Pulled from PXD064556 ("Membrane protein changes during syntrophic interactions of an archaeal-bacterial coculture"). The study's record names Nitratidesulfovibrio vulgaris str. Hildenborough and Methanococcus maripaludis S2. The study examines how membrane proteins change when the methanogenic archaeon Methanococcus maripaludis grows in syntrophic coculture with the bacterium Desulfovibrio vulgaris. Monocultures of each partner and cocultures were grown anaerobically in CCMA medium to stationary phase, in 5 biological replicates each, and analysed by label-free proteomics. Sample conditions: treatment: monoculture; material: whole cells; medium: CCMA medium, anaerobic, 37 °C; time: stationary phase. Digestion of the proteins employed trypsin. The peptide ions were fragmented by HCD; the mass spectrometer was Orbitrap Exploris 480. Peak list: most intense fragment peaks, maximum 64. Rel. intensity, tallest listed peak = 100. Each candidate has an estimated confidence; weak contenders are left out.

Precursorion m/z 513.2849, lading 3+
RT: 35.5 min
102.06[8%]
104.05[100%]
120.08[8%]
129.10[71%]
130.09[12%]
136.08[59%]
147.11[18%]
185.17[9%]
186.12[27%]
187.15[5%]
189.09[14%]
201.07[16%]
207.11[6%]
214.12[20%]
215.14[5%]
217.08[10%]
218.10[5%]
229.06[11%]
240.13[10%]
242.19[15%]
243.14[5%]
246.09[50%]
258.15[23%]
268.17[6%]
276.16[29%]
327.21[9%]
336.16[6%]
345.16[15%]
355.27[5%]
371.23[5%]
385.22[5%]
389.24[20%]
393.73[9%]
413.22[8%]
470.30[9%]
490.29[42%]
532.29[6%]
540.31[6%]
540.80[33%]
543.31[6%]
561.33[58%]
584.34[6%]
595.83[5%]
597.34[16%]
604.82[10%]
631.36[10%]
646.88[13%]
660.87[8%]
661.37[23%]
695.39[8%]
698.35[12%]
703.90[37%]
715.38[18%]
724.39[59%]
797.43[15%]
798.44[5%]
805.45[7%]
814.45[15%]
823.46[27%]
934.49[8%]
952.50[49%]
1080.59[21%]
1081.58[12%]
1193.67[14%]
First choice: MNVLKEVYATIEK
Estimated probability: 0.99
PTMs: none
Monoisotopic mass: 1536.8222 Da
Cleavages seen: 12 of 12
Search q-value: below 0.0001
Organism: Methanococcus maripaludis
Observed mass: 1536.833 Da
Annotated peaks: y1 (147.11), y2 (276.16), y3 (389.24), y4 (490.29), y5 (561.33), y6 (724.39), y7 (823.46), y8 (952.50), y9 (1080.59), y9^2 (540.80), y10 (1193.67), y10^2 (597.34), y11^2 (646.88), y12^2 (703.90), b2 (246.09), b3 (345.16), b6 (715.38), b7 (814.45), y1-18 (129.10), y1-17 (130.09), y2-18 (258.15), y3-18 (371.23), y5-18 (543.31), y7-18 (805.45), y8-18 (934.49), y9-17^2 (532.29), y12-17^2 (695.39), b2-17 (229.06), b6-17 (698.35), b7-17 (797.43), a2 (218.10), int. NV-28 (186.12), int. TI-28 (187.15), int. NV (214.12), int. TI (215.14), int. LK (242.19), int. IE (243.14), int. NVL (327.21), int. YAT (336.16), int. VLKE (470.30), imm E (102.06), imm M (104.05), imm Y (136.08)